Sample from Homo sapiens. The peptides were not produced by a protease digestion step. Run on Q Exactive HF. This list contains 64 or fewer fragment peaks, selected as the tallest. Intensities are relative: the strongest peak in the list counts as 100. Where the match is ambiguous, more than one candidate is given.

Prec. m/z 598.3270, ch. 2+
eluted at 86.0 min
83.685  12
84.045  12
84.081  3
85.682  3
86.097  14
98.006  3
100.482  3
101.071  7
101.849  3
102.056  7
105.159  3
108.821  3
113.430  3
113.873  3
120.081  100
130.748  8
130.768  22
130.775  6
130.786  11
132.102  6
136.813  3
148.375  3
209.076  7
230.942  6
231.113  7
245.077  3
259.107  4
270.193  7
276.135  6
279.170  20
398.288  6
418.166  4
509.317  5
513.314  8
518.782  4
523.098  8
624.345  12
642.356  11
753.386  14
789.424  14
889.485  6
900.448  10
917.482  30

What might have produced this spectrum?
RIKDEFQFL (99%)

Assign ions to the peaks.
- 132.102: y1
- 279.170: y2
- 270.193: b2
- 398.288: b3
- 513.314: b4
- 642.356: b5
- 789.424: b6
- 917.482: b7
- 624.345: b5-18
- 900.448: b7-17
- 889.485: a7
- 245.077: DE internal
- 276.135: FQ internal
- 84.045: immonium E-18
- 84.081: immonium K-17
- 86.097: immonium L/I
- 101.071: immonium Q
- 102.056: immonium E
- 120.081: immonium F